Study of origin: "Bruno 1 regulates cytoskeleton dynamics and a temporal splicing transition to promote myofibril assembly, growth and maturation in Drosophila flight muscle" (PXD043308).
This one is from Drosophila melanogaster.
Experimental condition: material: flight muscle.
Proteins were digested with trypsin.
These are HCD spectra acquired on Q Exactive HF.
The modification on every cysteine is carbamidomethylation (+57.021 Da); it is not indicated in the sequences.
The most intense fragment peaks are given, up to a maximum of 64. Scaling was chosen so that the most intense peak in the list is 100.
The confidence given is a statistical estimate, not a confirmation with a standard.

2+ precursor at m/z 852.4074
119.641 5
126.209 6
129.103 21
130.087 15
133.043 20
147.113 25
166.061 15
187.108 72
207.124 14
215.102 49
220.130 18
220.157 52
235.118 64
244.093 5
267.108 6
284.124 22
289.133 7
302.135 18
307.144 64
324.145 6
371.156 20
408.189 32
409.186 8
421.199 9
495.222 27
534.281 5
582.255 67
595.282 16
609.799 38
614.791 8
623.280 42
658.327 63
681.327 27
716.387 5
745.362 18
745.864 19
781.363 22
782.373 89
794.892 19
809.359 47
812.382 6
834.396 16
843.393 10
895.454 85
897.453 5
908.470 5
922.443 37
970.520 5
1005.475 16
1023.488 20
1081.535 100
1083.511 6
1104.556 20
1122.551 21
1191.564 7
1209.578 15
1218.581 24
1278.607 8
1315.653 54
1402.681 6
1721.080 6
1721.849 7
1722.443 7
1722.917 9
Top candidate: DVSSPHWITVSSTCK, 0.99
Mods: only the fixed ones | Calculated monoisotopic mass: 1702.7985 Da | Precursor error: +1.0 ppm | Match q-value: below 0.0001 | Protein match: Bent, isoform F (bt, D1YSG0) | Protein positions: 7485-7499 | Species: Drosophila melanogaster | Observed mass: 1702.800 Da
What each peak is: 1081.535 = y(9); 782.373 = y(7); 895.454 = y(8); 187.108 = a(2); 582.255 = y(5); 235.118 = PH internal; 307.144 = y(2); 658.327 = y(11) 2+; 1315.653 = y(11); 215.102 = b(2); 809.359 = b(7); 623.280 = b(6); 609.799 = y(10) 2+; 922.443 = b(8); 408.189 = y(3); 495.222 = y(4); 681.327 = y(6); 147.113 = y(1); 1218.581 = y(10); 781.363 = a(7); 284.124 = b(3)-H2O; 1122.551 = b(10); 129.103 = y(1)-H2O; 1104.556 = b(10)-H2O; 133.043 = imm(C(cam)); 371.156 = b(4)-H2O; 1023.488 = b(9); 745.864 = y(13) 2+ isotope; 794.892 = y(14) 2+; 745.362 = y(13) 2+; 302.135 = b(3); 595.282 = a(6); 1005.475 = b(9)-H2O; 1209.578 = b(11); 130.087 = y(1)-NH3; 207.124 = PH-CO internal; 843.393 = prec-H2O 2+; 421.199 = PHW internal; 1278.607 = b(12)-H2O; 409.186 = SSPH internal; 1191.564 = b(11)-H2O; 289.133 = y(2)-H2O; 324.145 = HW internal; 1402.681 = y(12); 534.281 = PHWI internal